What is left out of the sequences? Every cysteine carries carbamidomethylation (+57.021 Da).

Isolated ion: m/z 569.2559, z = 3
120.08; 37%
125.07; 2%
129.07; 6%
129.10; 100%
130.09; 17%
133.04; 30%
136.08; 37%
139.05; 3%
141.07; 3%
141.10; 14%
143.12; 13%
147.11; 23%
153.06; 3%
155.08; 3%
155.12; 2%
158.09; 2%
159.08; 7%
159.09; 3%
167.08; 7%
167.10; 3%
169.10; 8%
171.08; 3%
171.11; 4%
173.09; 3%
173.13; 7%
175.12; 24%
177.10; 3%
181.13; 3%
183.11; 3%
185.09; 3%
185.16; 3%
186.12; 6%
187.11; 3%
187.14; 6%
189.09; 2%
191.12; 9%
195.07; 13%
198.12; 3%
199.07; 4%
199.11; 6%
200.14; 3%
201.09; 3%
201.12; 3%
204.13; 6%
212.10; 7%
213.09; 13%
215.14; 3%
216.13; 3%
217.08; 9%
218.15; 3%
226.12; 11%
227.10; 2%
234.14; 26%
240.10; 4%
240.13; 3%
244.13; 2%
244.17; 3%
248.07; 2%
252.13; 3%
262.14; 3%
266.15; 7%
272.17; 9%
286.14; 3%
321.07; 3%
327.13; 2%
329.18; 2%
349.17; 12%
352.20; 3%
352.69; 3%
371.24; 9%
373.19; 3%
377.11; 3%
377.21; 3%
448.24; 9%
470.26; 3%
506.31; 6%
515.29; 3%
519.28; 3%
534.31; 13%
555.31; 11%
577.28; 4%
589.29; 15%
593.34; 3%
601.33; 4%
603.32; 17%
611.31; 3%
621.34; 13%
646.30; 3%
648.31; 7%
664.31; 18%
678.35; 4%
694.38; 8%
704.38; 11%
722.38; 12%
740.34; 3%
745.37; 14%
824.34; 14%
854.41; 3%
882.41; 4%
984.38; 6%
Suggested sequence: RLTYSTCCSEVDSK
Estimated probability: 0.99
Mods: only the fixed ones
Theoretical neutral mass: 1704.7447 Da
Error: +0.7 ppm
Explained intensity: 50%
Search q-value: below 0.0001
From protein: PX domain-containing protein (PTTT1_LOCUS38551, A0A8J9T9I7)
Position in protein: 289-302
Precursor neutral mass: 1704.746 Da
Order not fixed by the main ion series: R1-T3
Identified fragments:
129.10 → y1-H2O
136.08 → imm(Y)
133.04 → imm(C(cam))
234.14 → y2
147.11 → y1
664.31 → y6
130.09 → y1-NH3
603.32 → b5-H2O
824.34 → y7
534.31 → b4
621.34 → b5
722.38 → b6
349.17 → y3
704.38 → b6-H2O
371.24 → b3
448.24 → y4
694.38 → a6
506.31 → a4
186.12 → b3^2
984.38 → y8
577.28 → y5
882.41 → b7
377.11 → internal-CSE
593.34 → a5
352.69 → b6-H2O^2
216.13 → y2-H2O
646.30 → y6-H2O

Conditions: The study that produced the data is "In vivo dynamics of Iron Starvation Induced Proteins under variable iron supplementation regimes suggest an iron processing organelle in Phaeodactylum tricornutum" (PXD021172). The sample was prepared from Phaeodactylum tricornutum. The sample: material: cells. Digested with trypsin. The data come from Q Exactive Plus.